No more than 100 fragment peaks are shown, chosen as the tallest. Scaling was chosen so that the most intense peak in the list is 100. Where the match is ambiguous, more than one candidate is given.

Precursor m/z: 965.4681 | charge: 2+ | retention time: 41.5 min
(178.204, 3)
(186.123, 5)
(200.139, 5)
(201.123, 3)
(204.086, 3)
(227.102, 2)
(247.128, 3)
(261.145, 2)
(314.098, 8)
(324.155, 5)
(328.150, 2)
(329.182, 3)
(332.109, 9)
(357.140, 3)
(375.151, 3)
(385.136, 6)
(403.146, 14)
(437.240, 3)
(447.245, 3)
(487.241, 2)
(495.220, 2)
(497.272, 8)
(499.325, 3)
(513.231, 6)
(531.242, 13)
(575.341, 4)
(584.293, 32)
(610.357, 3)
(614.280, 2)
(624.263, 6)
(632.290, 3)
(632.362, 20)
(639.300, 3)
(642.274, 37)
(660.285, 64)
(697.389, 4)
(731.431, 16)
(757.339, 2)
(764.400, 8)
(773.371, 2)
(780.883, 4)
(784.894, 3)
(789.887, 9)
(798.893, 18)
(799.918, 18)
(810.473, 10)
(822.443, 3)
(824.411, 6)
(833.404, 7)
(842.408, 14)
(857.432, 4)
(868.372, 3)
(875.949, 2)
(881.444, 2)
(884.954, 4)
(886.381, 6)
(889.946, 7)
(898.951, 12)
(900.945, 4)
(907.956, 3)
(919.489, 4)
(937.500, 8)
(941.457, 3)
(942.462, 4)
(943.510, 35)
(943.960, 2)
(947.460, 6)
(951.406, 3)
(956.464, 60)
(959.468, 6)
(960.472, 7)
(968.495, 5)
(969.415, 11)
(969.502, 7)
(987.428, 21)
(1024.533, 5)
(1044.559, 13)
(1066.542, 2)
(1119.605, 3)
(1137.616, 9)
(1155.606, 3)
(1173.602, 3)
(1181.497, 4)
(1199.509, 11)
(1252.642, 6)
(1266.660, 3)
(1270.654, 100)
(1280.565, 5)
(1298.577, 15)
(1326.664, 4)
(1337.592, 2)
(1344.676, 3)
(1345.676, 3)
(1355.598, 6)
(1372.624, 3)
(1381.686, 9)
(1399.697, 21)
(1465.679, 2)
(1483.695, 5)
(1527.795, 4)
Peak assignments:
y2 +LD: 247.128
y4 +LS: 447.245
y5 +K: 575.341
y6 +G: 632.362
y7 +V: 731.431
y9 +PD: 943.510
y10 +T: 1044.559
y11 +E: 1173.602
y12 +P: 1270.654
y13 +E: 1399.697
y14 +K: 1527.795
y14²⁺: 764.400
y15²⁺ +A: 799.918
y16²⁺ +D: 857.432
y17²⁺ +S: 900.945
b3 +ESD: 332.109
b4 +A: 403.146
b5 +K: 531.242
b6 +E: 660.285
b7 +P: 757.339
b8 +E: 886.381
b9 +T: 987.428
b11 +PD: 1199.509
b12 +V: 1298.577
b13 +G: 1355.598
b14 +K: 1483.695
b15²⁺ +L: 798.893
b16²⁺ +S: 842.408
b17²⁺ +L: 898.951
y12-H2O: 1252.642
y13-H2O: 1381.686
b3-H2O: 314.098
b4-H2O: 385.136
b5-H2O: 513.231
b6-H2O: 642.274
b8-H2O: 868.372
b9-H2O: 969.415
b11-H2O: 1181.497
b12-H2O: 1280.565
b13-H2O: 1337.592
b14-H2O: 1465.679
b15-H2O²⁺: 789.887
b16-H2O²⁺: 833.404
b17-H2O²⁺: 889.946
a4: 375.151
a6: 632.290
prec-H2O²⁺: 956.464
int GK: 186.123
int AK: 200.139
int LS: 201.123
int EP: 227.102
int PET: 328.150
int AKE: 329.182
int PDVGK: 497.272
int PDVGKL: 610.357
int PETPDV: 639.300
Top candidate: ESDAKEPETPDVGKLSLD
Probability: 99%
Monoisotopic mass: 1928.9215 Da
Mass error: +0.1 ppm
Intensity explained: 77%
Bonds covered: 16 of 17
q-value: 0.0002
Source protein: Uncharacterized protein (LOC112275912, A0A2K1IJ93)
Position in protein: 130-147
Organism: Physcomitrium patens
Order taken from the database: P10-D11
Probably mixed in: EVSKEAESVPVSTPPEIE [z=2] - y2 261.145, y4 487.241, y5 584.293, b7 773.371, b9 959.468, y9 968.495

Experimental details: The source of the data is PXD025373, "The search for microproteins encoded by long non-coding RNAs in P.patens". Sample from Physcomitrium patens. Sample conditions: material: gametophore; extract: endogenous peptides. The spectra come from peptides that were not subjected to protease digestion. Instrument: Q Exactive HF; fragmentation: HCD.